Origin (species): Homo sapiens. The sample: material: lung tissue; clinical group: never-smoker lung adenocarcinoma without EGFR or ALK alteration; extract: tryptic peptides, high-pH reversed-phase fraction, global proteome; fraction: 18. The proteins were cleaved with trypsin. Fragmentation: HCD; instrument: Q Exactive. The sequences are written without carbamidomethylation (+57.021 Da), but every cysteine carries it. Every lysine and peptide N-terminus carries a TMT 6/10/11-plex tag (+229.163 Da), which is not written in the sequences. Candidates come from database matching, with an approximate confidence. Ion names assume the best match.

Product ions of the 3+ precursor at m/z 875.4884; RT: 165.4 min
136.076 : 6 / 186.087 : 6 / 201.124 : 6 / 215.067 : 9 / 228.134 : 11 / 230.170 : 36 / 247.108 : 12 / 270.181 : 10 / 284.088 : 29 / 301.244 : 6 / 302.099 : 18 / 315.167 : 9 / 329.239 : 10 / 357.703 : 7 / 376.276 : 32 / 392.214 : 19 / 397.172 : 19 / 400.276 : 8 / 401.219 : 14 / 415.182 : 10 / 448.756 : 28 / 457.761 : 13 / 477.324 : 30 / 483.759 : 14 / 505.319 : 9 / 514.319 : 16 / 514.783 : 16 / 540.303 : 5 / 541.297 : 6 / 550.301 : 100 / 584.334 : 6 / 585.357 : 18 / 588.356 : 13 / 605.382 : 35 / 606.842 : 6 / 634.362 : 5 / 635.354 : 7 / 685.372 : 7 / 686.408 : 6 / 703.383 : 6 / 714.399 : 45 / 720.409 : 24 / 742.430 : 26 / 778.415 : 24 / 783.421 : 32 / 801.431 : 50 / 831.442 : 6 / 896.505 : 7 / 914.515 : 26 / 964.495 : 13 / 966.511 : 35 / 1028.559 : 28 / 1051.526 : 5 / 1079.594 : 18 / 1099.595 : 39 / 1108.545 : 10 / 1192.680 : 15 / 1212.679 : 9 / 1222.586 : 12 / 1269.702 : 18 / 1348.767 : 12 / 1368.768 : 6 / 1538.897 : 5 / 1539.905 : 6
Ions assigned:
376.28  y1
477.32  y2
605.38  y3
720.41  y4
329.24  b1
400.28  b2
514.32  b3
585.36  b4
714.40  b5
801.43  b6
914.52  b7
1028.56  b8
1099.60  b9
1212.68  b10
1269.70  b11
1368.77  b12
588.36  y3-NH3
703.38  y4-NH3
966.51  y6-CH4SO
1079.59  y7-CH4SO
1192.68  y8-CH4SO
1348.77  y10-CH4SO
783.42  b6-H2O
896.51  b7-H2O
301.24  a1
686.41  a5
186.09  int. AN
201.12  int. SL
228.13  int. LN
270.18  int. IGV
315.17  int. SLN
136.08  imm(Y)
230.17  cleaved tag
Possible peptides:
- VANAESLNAIGVLIYM[Oxidation]DQTK (probable, 90%)
Modified residues: oxidation on M16; Elemental formula: C110[13C]8H196N26[15N]2O36S; Monoisotopic mass: 2623.4297 Da; Matched intensity: 58%; Precursor neutral mass: 2623.443 Da; Order taken from the database: L13-M16